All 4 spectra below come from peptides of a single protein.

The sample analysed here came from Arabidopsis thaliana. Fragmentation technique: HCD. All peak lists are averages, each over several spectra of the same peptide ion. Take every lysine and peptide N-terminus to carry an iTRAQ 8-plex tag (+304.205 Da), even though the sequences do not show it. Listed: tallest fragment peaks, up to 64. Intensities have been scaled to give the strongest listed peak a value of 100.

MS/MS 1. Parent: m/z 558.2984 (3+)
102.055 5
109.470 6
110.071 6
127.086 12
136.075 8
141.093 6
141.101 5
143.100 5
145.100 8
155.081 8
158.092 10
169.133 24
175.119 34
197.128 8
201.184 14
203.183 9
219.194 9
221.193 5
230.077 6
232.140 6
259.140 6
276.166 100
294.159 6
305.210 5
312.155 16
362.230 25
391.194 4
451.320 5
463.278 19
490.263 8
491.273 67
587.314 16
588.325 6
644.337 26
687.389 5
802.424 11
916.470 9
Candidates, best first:
1) GEPVDNLGPVDTR | near certain
Ion assignments: [(276.166, "y2"), (491.273, "b2"), (175.119, "y1"), (644.337, "y6"), (362.230, "b1"), (169.133, "int(PV-CO)"), (463.278, "a2"), (312.155, "int(PVD)"), (587.314, "y5"), (127.086, "int(GP-CO)"), (802.424, "b5"), (158.092, "y1-NH3"), (916.470, "b6"), (155.081, "int(GP)"), (197.128, "int(PV)"), (490.263, "y4"), (259.140, "y2-NH3"), (294.159, "y5^2"), (230.077, "int(DN)"), (588.325, "b3"), (687.389, "b4"), (102.055, "imm E"), (305.210, "cleaved tag"), (391.194, "y3")]

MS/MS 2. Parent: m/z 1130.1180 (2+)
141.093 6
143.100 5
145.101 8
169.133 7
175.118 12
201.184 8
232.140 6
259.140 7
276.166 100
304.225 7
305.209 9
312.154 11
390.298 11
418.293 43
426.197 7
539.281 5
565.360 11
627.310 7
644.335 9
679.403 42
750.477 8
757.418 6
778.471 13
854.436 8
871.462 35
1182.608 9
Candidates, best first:
1) IFNVLGEPVDNLGPVDTR | near certain
Ion assignments: [(276.166, "y2"), (418.293, "b1"), (679.403, "b3"), (871.462, "y8"), (778.471, "b4"), (175.118, "y1"), (565.360, "b2"), (390.298, "a1"), (312.154, "int(PVD)"), (644.335, "y6"), (305.209, "cleaved tag"), (1182.608, "y11"), (750.477, "a4"), (854.436, "y8-NH3"), (627.310, "y6-NH3"), (426.197, "int(PVDN)"), (259.140, "y2-NH3"), (757.418, "y7"), (539.281, "int(PVDNL)")]

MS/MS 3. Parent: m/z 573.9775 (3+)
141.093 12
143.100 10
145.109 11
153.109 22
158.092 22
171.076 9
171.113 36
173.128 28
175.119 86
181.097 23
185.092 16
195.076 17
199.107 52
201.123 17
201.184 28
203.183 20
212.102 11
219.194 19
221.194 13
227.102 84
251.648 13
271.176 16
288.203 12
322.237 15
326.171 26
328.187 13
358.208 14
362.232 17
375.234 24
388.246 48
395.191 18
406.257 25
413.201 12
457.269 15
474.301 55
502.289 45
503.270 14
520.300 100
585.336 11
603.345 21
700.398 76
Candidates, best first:
1) TNPTTSNPEVSIR | near certain
Ion assignments: [(520.300, "b2"), (175.119, "y1"), (227.102, "int(PE)"), (700.398, "y6"), (474.301, "y4"), (199.107, "int(PT)"), (502.289, "b2-H2O"), (171.113, "int(PT-CO)"), (173.128, "int(SI-CO)"), (326.171, "int(PEV)"), (406.257, "b1"), (375.234, "y3"), (181.097, "int(PT-H2O)"), (158.092, "y1-NH3"), (603.345, "y5"), (201.123, "int(SI)"), (271.176, "y2-NH3"), (358.208, "y3-NH3"), (288.203, "y2"), (413.201, "int(PEVS)"), (212.102, "int(NP)"), (585.336, "y5-H2O")]

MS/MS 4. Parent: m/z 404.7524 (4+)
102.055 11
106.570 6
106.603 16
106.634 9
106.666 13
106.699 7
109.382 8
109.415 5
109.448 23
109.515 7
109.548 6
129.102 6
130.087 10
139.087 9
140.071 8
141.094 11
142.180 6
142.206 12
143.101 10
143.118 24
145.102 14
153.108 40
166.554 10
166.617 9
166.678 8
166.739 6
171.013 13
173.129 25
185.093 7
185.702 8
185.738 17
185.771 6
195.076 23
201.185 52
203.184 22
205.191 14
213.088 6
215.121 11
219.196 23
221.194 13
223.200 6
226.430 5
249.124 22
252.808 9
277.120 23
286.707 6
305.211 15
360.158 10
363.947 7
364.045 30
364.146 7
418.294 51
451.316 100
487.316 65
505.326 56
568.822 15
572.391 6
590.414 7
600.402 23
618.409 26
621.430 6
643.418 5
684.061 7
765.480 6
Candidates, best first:
1) LSIFETGIK | near certain
Ion assignments: [(451.316, "y1"), (487.316, "b2-H2O"), (505.326, "b2"), (418.294, "b1"), (618.409, "b3"), (600.402, "b3-H2O"), (305.211, "cleaved tag"), (102.055, "imm E"), (590.414, "a3"), (765.480, "b4")]

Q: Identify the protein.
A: ATP synthase subunit beta, chloroplastic (atpB, P19366).

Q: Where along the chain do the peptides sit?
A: TNPTTSNPEVSIR (3-15), IFNVLGEPVDNLGPVDTR (110-127), GEPVDNLGPVDTR (115-127), LSIFETGIK (146-154).

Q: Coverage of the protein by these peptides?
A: Covered: 40 of 498 residues = 8%.